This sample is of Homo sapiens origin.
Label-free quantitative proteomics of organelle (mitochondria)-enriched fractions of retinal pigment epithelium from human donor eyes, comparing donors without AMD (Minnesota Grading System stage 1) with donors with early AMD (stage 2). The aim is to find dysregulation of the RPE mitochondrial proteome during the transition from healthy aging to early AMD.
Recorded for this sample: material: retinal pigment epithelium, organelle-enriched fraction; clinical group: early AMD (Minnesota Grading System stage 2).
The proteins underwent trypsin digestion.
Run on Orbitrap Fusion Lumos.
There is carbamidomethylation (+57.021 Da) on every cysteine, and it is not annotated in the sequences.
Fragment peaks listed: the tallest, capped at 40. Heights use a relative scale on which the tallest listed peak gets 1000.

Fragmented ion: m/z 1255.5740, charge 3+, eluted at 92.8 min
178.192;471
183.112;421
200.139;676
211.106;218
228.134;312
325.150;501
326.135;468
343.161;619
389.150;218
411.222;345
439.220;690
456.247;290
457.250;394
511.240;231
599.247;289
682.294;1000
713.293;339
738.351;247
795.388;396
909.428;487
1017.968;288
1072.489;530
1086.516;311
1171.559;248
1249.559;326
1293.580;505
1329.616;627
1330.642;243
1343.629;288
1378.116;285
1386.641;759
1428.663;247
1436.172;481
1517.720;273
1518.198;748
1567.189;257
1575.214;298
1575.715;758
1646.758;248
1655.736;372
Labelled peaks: 200.139: a2 | 211.106: b2-NH3 | 228.134: b2 | 325.150: b3-H2O | 326.135: b3-NH3 | 343.161: b3 | 389.150: DLC internal | 439.220: b4-NH3 | 456.247: b4 | 511.240: y4 | 599.247: b5-NH3 | 682.294: y6 | 713.293: b6-NH3 | 795.388: y7 | 909.428: y8 | 1017.968: y18++ | 1072.489: y9 | 1086.516: y19++ | 1171.559: y10 | 1249.559: p-NH3+++ | 1293.580: y24++ | 1329.616: y12 | 1378.116: y26-NH3++ | 1386.641: y26++ | 1436.172: y27++ | 1517.720: y28++ | 1575.715: b15-NH3
ID: QVDLCNYVSVNGATAHPHIENDGTVYNIGNCFGK picked at isotope +1
Conf.: likely
Runners-up: QVDLCN[Deamidated]YVSVNGATAHPHIENDGTVYNIGNCFGK - long shot
Source protein: Retinoid isomerohydrolase (RPE65, Q16518); Residues: 165-198; Organism: Homo sapiens; Observed mass: 3763.700 Da (M+1 peak)